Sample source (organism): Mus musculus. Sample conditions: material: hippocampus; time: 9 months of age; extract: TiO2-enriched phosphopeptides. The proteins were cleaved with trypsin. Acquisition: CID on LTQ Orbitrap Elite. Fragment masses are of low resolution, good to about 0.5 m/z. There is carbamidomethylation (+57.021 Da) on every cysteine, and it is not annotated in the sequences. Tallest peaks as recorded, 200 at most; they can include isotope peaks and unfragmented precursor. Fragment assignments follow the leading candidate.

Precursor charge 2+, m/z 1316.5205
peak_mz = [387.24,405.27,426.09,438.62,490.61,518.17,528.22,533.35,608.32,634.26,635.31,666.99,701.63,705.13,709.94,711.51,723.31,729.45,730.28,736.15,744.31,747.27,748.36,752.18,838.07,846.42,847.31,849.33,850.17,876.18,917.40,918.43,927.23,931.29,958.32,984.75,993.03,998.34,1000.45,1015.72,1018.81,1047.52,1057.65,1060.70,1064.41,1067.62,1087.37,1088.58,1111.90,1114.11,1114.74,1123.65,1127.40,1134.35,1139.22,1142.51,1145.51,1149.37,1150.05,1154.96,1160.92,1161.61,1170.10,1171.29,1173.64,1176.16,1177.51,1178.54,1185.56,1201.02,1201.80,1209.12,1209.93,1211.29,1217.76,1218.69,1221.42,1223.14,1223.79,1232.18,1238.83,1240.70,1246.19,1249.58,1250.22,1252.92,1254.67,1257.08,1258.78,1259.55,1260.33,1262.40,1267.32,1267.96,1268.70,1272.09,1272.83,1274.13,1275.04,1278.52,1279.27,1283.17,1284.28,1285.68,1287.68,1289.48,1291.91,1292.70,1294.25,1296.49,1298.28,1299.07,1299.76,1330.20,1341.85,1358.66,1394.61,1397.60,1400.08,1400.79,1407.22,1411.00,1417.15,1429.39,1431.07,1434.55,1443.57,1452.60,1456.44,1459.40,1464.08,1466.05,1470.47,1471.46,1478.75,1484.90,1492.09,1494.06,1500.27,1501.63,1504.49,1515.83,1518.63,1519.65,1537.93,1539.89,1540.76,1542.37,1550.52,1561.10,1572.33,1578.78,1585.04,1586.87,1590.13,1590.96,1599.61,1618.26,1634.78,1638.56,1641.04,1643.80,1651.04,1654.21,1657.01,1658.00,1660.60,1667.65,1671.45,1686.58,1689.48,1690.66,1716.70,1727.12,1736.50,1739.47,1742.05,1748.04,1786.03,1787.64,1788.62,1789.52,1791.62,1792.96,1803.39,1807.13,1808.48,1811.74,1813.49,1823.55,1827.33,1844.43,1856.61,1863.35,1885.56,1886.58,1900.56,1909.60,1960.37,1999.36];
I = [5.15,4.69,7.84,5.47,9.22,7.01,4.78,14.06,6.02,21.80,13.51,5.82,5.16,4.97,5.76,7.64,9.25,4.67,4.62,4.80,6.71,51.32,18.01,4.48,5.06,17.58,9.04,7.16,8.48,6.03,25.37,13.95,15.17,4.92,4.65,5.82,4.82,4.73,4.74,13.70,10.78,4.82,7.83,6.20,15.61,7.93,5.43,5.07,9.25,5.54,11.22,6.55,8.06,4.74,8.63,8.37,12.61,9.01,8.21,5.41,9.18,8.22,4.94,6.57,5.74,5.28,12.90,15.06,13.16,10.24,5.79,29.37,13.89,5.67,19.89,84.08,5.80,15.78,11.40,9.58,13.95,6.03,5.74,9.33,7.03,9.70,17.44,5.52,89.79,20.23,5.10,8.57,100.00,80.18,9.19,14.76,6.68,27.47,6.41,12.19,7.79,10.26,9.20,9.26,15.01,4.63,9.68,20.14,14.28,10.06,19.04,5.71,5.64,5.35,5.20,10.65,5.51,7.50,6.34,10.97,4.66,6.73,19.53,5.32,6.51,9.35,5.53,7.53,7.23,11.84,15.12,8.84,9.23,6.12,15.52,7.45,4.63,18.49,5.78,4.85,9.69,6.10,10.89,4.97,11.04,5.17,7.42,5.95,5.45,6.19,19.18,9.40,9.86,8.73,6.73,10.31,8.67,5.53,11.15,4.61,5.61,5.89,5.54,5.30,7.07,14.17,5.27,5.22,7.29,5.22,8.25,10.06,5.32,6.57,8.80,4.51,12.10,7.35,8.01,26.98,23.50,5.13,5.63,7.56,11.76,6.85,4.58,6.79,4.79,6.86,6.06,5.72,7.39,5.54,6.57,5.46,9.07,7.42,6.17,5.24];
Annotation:
m/z 405.27: y3 +EEK
m/z 634.26: y6 +TGA
m/z 747.27: y7 +L
m/z 846.42: y8 +V
m/z 917.40: y9 +A
m/z 1064.41: y10 +M[Oxidation]
m/z 1177.51: y11 +L
m/z 1292.70: y12 +D
m/z 1518.63: y14 +PE
m/z 1909.60: y17 +GS[Phospho]S[Phospho]
m/z 1185.56: y21(2+)
m/z 608.32: b5
m/z 723.31: b6 +D
m/z 1211.29: b10
m/z 1885.56: b16
m/z 1047.52: y10-17
m/z 1501.63: y14-17
m/z 1667.65: y15-18
m/z 1811.74: y17-98
m/z 705.13: b6-18
m/z 849.33: b8-98
m/z 1470.47: b13-98
m/z 1550.52: b13-18
m/z 1787.64: b16-98
m/z 752.18: a7
m/z 1267.32: precursor-98(2+)
m/z 748.36: y7 iso1
m/z 847.31: y8 iso1
m/z 918.43: y9 iso1
m/z 1471.46: b13-98 iso1
m/z 1519.65: y14 iso1
m/z 1788.62: b16-98 iso1
m/z 1886.58: b16 iso1
Rank 1: YVEDTDGS[Phospho]S[Phospho]PEDLM[Oxidation]AVLTGAEEK
Probability: 95%
Alternatives: none found
From protein: Reticulon-3 (Rtn3, Q9ES97)
Protein positions: 589-611
Protein's organism: Mus musculus
Measured neutral mass: 2631.026 Da